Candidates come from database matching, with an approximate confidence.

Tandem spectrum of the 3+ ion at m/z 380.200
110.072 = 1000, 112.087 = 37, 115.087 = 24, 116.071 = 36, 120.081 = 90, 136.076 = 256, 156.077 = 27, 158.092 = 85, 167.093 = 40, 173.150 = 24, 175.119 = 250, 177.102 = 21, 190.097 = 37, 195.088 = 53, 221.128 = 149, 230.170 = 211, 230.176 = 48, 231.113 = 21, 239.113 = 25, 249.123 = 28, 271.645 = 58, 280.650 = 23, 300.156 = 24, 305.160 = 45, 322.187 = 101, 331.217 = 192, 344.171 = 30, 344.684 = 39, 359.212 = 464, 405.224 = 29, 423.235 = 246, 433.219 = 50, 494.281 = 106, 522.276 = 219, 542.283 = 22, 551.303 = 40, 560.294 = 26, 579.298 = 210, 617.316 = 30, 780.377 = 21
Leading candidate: [TMT6plex]-EYGHTFR - 0.99
Bond coverage: 6 of 6; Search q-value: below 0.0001; Protein match: Small ribosomal subunit protein mS39 (PTCD3, Q96EY7); Protein's organism: Homo sapiens; Observed mass: 1137.578 Da; Order taken from the database: none
Identified fragments: 110.072 -> imm. H, 112.087 -> imm. R-NH3, 120.081 -> imm. F, 136.076 -> imm. Y, 158.092 -> y1-NH3, 167.093 -> internal-GH-CO, 175.119 -> y1, 195.088 -> internal-GH, 221.128 -> internal-TF-CO, 230.170 -> intact tag, 231.113 -> internal-TF-H2O, 239.113 -> internal-HT, 249.123 -> internal-TF, 271.645 -> y4-H2O 2+, 280.650 -> y4 2+, 300.156 -> y5-H2O 2+, 305.160 -> y2-NH3, 322.187 -> y2, 331.217 -> a1, 359.212 -> b1, 405.224 -> y3-H2O, 423.235 -> y3, 494.281 -> a2, 522.276 -> b2, 542.283 -> y4-H2O, 551.303 -> a3, 560.294 -> y4, 579.298 -> b3, 617.316 -> y5, 780.377 -> y6

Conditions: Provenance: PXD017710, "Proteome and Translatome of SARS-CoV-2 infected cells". The analysed material came from Homo sapiens. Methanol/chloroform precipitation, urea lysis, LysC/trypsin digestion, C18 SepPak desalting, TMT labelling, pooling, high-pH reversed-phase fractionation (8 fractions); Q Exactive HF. Experimental condition: run type: fraction series; material: cells; fraction: 2. Digestion was done with trypsin. Fragmentation was carried out by HCD, with Q Exactive HF as the instrument.